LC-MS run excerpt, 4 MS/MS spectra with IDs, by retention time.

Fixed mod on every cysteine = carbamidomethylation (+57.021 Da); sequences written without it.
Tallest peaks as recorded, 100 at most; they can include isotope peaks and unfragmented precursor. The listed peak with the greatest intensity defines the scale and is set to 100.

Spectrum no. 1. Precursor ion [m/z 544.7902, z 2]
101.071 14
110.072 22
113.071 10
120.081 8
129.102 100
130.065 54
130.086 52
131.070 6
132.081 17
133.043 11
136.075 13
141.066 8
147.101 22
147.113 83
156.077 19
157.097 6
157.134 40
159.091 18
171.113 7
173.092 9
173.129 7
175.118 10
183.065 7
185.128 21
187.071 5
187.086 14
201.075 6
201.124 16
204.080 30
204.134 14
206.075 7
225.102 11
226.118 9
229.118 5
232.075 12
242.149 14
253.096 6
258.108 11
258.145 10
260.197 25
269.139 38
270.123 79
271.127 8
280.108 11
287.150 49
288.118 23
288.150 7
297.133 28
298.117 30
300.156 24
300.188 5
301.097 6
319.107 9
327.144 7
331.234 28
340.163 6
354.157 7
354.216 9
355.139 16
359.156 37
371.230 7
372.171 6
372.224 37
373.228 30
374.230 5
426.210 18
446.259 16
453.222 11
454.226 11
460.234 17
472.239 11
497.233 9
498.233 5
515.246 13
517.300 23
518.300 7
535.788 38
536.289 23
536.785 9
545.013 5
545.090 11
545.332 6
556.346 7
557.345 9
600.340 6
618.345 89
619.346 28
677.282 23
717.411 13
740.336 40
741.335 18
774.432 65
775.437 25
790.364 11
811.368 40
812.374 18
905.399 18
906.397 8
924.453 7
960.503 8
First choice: QWGVTADAIK (99%)
Chemical formula: C49H77N13O15 | Error: -0.3 ppm | Bond coverage: 9 of 9
Assigned peaks:
101.071  a1
129.102  y1-H2O
130.086  y1-NH3
147.113  y1
157.097  int(GV)
157.134  int(AI-CO)
159.091  Imm-W
173.092  int(TA)
173.129  int(VT-CO)
185.128  int(AI)
187.071  int(AD)
201.124  int(VT)
258.108  int(ADA)
258.145  int(GVT)
260.197  y2
287.150  a2
288.118  int(TAD)
297.133  b2-H2O
298.117  b2-NH3
300.156  int(DAI)
331.234  y3
354.157  b3-H2O
355.139  b3-NH3
359.156  int(TADA)
372.171  b3
446.259  y4
453.222  b4-H2O
472.239  y9-NH3++
517.300  y5
518.300  y5 isotope
535.788  parent-H2O++
536.289  parent-H2O++ isotope
600.340  y6-H2O
618.345  y6
619.346  y6 isotope
717.411  y7
740.336  b7-H2O
741.335  b7-H2O isotope
774.432  y8
775.437  y8 isotope
811.368  b8-H2O
812.374  b8-H2O isotope
924.453  b9-H2O
960.503  y9

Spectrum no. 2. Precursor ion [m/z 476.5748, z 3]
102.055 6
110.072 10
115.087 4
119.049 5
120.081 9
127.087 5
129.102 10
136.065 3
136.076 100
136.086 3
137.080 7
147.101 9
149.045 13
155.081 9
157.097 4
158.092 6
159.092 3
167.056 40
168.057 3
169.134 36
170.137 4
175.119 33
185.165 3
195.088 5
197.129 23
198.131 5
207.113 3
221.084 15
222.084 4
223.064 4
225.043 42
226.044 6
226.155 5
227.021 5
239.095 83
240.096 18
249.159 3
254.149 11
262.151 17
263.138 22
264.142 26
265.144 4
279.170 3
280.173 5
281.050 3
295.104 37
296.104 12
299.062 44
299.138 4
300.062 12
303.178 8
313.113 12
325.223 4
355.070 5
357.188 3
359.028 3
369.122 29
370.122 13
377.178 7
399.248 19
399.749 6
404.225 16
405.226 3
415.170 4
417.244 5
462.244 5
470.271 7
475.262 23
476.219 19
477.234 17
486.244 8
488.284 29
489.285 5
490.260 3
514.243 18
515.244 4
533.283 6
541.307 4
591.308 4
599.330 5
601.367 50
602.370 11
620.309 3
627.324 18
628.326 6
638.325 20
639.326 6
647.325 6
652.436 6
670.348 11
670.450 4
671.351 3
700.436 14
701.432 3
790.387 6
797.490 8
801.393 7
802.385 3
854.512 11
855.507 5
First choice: HGYGVLYYATGAR (99%)
Chemical formula: C66H94N18O18 | Error: +2.3 ppm | Bond coverage: 8 of 12
Assigned peaks:
110.072  Imm-H
136.076  Imm-Y
137.080  Imm-Y isotope
158.092  y1-NH3
175.119  y1
195.088  b2
303.178  y3
404.225  y4
405.226  y4 isotope
415.170  b4
486.244  a5
514.243  b5
515.244  b5 isotope
599.330  a6
620.309  y6-H2O
627.324  b6
628.326  b6 isotope
638.325  y6
639.326  y6 isotope
790.387  b7
801.393  y7
Apparently also in the isolation window: RAEIAELNATWR, 3+, precursor 477.26. Ions: b3 357.188, y3 462.244, b4 470.271, y4 533.283, b5 541.307, y5 647.325, b6 670.348

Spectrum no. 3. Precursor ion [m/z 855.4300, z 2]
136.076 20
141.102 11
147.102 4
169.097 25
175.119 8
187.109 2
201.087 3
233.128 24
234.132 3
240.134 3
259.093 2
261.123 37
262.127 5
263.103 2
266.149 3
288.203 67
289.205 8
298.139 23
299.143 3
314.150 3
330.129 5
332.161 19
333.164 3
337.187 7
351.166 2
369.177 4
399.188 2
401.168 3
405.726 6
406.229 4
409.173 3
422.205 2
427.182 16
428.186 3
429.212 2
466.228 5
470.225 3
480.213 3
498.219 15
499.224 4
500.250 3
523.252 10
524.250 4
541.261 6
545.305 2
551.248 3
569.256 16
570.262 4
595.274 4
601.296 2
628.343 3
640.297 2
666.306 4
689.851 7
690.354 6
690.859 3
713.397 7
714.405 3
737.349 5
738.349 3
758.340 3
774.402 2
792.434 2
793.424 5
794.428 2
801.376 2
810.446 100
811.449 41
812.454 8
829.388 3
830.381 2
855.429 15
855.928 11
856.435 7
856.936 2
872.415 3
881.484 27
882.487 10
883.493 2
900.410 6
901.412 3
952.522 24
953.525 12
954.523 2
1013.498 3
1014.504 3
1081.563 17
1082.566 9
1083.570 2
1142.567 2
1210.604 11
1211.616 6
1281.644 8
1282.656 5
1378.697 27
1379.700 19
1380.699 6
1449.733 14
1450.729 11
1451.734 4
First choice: YPAPAEEAAPPAAADLR (99%)
Chemical formula: C76H116N20O25 | Error: +2.0 ppm | Bond coverage: 12 of 16
Assigned peaks:
136.076  Imm-Y
141.102  int(PA-CO)
169.097  int(PA)
175.119  y1
201.087  int(AE)
233.128  a2
234.132  a2 isotope
240.134  int(APA)
259.093  int(EE)
261.123  b2
262.127  b2 isotope
266.149  int(PAP)
288.203  y2
289.205  y2 isotope
298.139  int(PAE)
299.143  int(PAE) isotope
314.150  b3-H2O
330.129  int(AEE)
332.161  b3
333.164  b3 isotope
337.187  int(PAPA)
369.177  int(APAE)
401.168  int(AEEA)
405.726  y8++
406.229  y8++ isotope
427.182  int(PAEE)
428.186  int(PAEE) isotope
429.212  b4
466.228  int(PAPAE)
498.219  int(PAEEA)
499.224  int(PAEEA) isotope
500.250  b5
523.252  int(PPAAAD)
545.305  y5
569.256  int(PAEEAA)
570.262  int(PAEEAA) isotope
595.274  int(PAPAEE)
689.851  y14++
690.354  y14++ isotope
690.859  y14++ 2nd isotope
713.397  y7
714.405  y7 isotope
758.340  b7
792.434  y8-H2O
793.424  y8-NH3
794.428  y8-NH3 isotope
810.446  y8
811.449  y8 isotope
812.454  y8 2nd isotope
855.429  parent++
855.928  parent++ isotope
856.435  parent++ 2nd isotope
856.936  parent++ 3rd isotope
872.415  a9
881.484  y9
882.487  y9 isotope
883.493  y9 2nd isotope
900.410  b9
901.412  b9 isotope
952.522  y10
953.525  y10 isotope
954.523  y10 2nd isotope
1081.563  y11
1082.566  y11 isotope
1083.570  y11 2nd isotope
1210.604  y12
1211.616  y12 isotope
1281.644  y13
1282.656  y13 isotope
1378.697  y14
1379.700  y14 isotope
1380.699  y14 2nd isotope
1449.733  y15
1450.729  y15 isotope
1451.734  y15 2nd isotope

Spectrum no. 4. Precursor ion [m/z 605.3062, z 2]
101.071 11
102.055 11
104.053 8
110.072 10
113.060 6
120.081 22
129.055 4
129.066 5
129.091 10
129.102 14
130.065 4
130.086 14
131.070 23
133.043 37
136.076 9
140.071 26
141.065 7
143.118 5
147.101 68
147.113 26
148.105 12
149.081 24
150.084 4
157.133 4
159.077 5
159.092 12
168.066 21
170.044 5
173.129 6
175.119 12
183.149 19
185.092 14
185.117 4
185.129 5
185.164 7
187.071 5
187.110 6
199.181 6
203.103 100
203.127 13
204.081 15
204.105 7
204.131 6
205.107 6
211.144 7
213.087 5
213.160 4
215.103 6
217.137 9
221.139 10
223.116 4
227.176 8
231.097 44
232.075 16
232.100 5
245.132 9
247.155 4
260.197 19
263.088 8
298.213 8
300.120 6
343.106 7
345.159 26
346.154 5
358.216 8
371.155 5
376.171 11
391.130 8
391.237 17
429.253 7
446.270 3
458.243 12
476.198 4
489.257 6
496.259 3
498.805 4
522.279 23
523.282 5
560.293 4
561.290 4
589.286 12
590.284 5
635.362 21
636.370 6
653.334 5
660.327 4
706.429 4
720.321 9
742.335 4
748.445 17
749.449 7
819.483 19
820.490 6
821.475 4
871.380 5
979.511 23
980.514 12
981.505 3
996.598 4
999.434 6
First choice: TECALLMMIK (99%)
Chemical formula: C51H92N12O15S3 | Error: +0.9 ppm | Bond coverage: 8 of 9
Assigned peaks:
102.055  Imm-E
104.053  Imm-M
129.102  y1-H2O
130.086  y1-NH3
133.043  Imm-C(cam)
147.113  y1
203.103  a2
204.105  a2 isotope
213.087  b2-H2O
231.097  b2
232.100  b2 isotope
260.197  y2
298.213  int(ALL)
345.159  int(CAL)
358.216  int(LLM)
376.171  int(LMM)
391.130  b3
391.237  y3
429.253  int(ALLM)
458.243  int(CALL)
489.257  int(LLMM)
522.279  y4
523.282  y4 isotope
635.362  y5
636.370  y5 isotope
748.445  y6
749.449  y6 isotope
819.483  y7
820.490  y7 isotope
979.511  y8
980.514  y8 isotope

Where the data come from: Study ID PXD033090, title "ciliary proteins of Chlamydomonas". This sample is of Chlamydomonas reinhardtii origin. Digestion of the proteins employed trypsin. Spectra were recorded on Q Exactive HF using HCD fragmentation.